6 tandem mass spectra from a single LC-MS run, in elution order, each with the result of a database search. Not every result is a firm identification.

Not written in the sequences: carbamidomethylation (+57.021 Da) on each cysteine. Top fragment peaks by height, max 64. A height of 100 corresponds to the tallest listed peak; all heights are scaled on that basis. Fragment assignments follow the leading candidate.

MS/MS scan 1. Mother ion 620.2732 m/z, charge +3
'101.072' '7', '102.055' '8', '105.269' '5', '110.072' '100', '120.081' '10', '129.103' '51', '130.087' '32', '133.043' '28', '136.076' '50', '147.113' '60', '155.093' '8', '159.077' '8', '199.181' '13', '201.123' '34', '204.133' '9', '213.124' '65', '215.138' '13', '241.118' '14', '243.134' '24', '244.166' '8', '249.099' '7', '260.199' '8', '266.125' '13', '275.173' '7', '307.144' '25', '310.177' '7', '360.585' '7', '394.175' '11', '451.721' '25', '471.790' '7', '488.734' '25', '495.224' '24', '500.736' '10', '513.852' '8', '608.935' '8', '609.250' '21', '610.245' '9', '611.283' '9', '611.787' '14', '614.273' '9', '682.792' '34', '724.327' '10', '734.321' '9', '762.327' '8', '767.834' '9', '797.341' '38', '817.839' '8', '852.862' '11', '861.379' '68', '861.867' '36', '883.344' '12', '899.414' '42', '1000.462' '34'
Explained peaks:
147.11	y1
307.14	y2
394.18	y3
495.22	y4
610.25	y5
883.34	y8
797.34	y13²⁺
861.38	y14²⁺
266.13	b2
488.73	b7²⁺
682.79	b11²⁺
129.10	y1-H2O
130.09	y1-NH3
852.86	y14-NH3²⁺
249.10	b2-NH3
724.33	b12-H2O²⁺
767.83	b13-H2O²⁺
614.27	parent-H2O³⁺
101.07	Imm-Q
102.06	Imm-E
110.07	Imm-H
133.04	Imm-C(cam)
136.08	Imm-Y
What it could be: {"HQLRYYDSGEDTSCK": "99%"}
Modified residues: only the fixed ones
Formula: C77H115N23O29S
Residues the ladder does not order: L3-D7, S8-E10

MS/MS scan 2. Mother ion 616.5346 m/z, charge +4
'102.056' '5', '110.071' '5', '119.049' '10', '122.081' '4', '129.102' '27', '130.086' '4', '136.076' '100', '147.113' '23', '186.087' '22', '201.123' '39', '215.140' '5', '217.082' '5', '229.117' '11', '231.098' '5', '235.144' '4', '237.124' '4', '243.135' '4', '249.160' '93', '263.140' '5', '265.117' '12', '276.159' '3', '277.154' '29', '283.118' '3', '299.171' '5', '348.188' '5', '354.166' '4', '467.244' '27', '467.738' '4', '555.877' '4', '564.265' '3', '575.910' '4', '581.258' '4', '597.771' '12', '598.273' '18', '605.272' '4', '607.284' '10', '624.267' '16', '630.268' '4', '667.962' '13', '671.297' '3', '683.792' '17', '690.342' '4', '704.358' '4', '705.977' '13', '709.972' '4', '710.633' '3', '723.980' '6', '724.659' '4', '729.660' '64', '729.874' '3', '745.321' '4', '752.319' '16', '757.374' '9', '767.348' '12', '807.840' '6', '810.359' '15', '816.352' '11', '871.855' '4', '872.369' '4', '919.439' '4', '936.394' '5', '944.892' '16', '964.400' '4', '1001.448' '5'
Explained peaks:
147.11	y1
564.27	y5
597.77	y11²⁺
683.79	y13²⁺
752.32	y14²⁺
816.35	y15²⁺
944.89	y17²⁺
630.27	y17³⁺
1001.45	y18²⁺
667.96	y18³⁺
729.66	y20³⁺
767.35	y21³⁺
277.15	b2
348.19	b3
704.36	b6
705.98	b19³⁺
129.10	y1-H2O
130.09	y1-NH3
807.84	y15-NH3²⁺
871.86	y16-NH3²⁺
936.39	y17-NH3²⁺
249.16	a2
186.09	int AN
215.14	int IE-CO
217.08	int SE
243.14	int IE
299.17	int LAN
102.06	Imm-E
110.07	Imm-H
136.08	Imm-Y
598.27	y11²⁺+i
What it could be: {"YLANIEQQHGN[Deamidated]SGRNSESESNK": "90%", "YLANIEQQHGNSGRN[Deamidated]SESESNK": "5%"}
Modified residues: deamidation on N11
Formula: C99H155N33O41
Residues the ladder does not order: G10-N11, S12-E17, S18-E19, S20-N21

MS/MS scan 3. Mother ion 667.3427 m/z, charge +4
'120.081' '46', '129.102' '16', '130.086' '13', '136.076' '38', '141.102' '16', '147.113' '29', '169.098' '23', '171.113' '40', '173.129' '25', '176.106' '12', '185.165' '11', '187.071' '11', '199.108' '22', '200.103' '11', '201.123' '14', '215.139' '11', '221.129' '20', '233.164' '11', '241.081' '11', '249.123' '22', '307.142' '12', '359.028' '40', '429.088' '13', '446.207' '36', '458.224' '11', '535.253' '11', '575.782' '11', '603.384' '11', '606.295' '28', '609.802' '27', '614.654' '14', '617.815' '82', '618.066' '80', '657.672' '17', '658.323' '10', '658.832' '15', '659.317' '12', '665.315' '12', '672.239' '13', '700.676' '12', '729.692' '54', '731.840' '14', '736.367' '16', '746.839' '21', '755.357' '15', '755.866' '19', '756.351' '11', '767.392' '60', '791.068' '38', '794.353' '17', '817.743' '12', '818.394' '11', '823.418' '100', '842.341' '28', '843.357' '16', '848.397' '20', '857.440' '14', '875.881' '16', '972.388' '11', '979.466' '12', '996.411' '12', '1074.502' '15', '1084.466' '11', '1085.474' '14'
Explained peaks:
614.65	y17³⁺
657.67	y18³⁺
700.68	y19³⁺
729.69	y20³⁺
767.39	y21³⁺
791.07	y22³⁺
823.42	y23³⁺
617.82	y23⁴⁺
199.11	b2
171.11	a2
618.07	y23⁴⁺+i
What it could be: {"PTPALSEEASSSSIRERPPEEVAAR": "50%"}

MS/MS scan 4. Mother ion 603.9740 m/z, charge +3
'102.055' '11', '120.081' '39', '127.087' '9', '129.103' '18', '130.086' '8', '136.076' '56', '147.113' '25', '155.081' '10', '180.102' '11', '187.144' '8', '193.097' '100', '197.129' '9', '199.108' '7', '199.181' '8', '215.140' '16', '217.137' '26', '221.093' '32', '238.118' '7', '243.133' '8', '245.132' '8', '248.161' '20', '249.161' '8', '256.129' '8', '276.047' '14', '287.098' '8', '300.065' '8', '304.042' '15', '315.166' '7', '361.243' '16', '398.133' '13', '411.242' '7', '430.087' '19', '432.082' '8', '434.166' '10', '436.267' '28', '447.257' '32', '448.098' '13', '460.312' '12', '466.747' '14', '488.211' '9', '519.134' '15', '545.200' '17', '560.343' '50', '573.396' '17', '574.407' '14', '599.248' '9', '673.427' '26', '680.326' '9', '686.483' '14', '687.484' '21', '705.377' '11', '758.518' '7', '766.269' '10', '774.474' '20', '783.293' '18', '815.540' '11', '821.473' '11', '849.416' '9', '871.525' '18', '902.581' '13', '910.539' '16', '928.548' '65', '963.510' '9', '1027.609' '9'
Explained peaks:
147.11	y1
447.26	y4
560.34	y5
673.43	y6
774.47	y7
871.53	y8
436.27	y8²⁺
928.55	y9
1027.61	y10
221.09	b2
783.29	b7
129.10	y1-H2O
130.09	y1-NH3
910.54	y9-H2O
766.27	b7-NH3
193.10	a2
127.09	int GP-CO
155.08	int GP
187.14	int TI-CO
197.13	int TI-H2O
199.11	int PT
215.14	int TI
238.12	int GPT-H2O
256.13	int GPT
287.10	int N[Deamidated]GN
315.17	int ISN
434.17	int N[Deamidated]GNF
102.06	Imm-E
120.08	Imm-F
136.08	Imm-Y
What it could be: {"GYEN[Deamidated]GNFVGPTIISNVK": "90%", "GYENGN[Deamidated]FVGPTIISNVK": "5%"}
Modified residues: deamidation on N4
Formula: C81H124N20O27
Residues the ladder does not order: G1-Y2, E3-F7, S14-V16

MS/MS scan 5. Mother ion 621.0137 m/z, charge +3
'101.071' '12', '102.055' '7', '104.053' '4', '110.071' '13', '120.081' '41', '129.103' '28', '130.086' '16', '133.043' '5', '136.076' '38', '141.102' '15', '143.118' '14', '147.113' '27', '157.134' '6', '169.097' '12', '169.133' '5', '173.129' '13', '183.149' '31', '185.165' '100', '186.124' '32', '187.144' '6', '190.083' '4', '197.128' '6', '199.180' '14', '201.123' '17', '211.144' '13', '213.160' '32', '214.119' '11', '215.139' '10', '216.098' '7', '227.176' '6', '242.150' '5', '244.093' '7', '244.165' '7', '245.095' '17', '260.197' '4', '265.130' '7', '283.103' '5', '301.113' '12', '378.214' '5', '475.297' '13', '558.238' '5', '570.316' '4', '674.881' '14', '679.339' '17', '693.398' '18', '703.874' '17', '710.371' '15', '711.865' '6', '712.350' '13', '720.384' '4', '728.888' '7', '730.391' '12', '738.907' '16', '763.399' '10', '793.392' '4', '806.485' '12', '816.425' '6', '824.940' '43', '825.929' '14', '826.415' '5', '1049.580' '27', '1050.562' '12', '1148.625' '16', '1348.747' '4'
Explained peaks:
147.11	y1
475.30	y4
693.40	y6
806.49	y7
1049.58	y9
1148.63	y10
1348.75	y12
674.88	y12²⁺
738.91	y13²⁺
824.94	y15²⁺
213.16	b2
129.10	y1-H2O
130.09	y1-NH3
730.39	y13-NH3²⁺
816.43	y15-NH3²⁺
185.17	a2
173.13	int SL-CO
186.12	int VN-CO
201.12	int SL
214.12	int VN
216.10	int QS
244.09	int N[Deamidated]Q
301.11	int GN[Deamidated]Q
101.07	Imm-Q
102.06	Imm-E
120.08	Imm-F
What it could be: {"VIGN[Deamidated]QSLVNELAFTARK": "95%", "VIGNQ[Deamidated]SLVNELAFTARK": "5%"}
Modified residues: deamidation on N4
Formula: C82H137N23O26
Residues the ladder does not order: V1-I2, G3-N4, S6-L7, N9-E10, A12-F13, T14-R16

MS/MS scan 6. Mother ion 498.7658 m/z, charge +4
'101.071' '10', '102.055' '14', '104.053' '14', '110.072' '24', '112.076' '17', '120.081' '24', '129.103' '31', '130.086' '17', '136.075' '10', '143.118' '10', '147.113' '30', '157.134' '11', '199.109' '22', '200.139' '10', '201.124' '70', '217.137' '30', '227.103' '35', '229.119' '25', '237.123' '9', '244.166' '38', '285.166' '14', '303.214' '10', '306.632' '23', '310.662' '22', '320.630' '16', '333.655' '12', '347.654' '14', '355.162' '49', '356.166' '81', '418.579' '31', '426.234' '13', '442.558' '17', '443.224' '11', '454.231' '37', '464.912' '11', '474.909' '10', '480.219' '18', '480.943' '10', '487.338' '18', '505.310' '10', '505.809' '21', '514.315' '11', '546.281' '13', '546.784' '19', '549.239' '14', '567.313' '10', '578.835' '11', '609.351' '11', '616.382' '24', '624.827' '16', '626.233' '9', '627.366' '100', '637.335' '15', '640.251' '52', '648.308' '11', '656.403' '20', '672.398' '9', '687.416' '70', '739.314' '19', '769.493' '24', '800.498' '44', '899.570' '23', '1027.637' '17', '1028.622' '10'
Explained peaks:
147.11	y1
303.21	y2
487.34	y4
616.38	y5
687.42	y6
800.50	y7
899.57	y8
1027.64	y9
514.32	y9²⁺
578.84	y10²⁺
627.37	y11²⁺
418.58	y11³⁺
480.22	b4
640.25	b5
320.63	b5²⁺
739.31	b6
129.10	y1-H2O
130.09	y1-NH3
505.31	y9-H2O²⁺
505.81	y9-NH3²⁺
200.14	a2
355.16	int PEQ
454.23	int VPEQ
567.31	int PEQVI
101.07	Imm-Q
102.06	Imm-E
110.07	Imm-H
What it could be: {"INHDCVPEQVIAEAIRK": "99%"}
Modified residues: only the fixed ones
Formula: C85H142N26O27S
Residues the ladder does not order: I1-D4, A14-I15

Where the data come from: The sample material stems from Homo sapiens. Sample details: material: colorectal tissue, microdissected cells (FFPE); clinical group: adenoma. Protein digestion was performed with trypsin. Spectra were acquired by HCD fragmentation.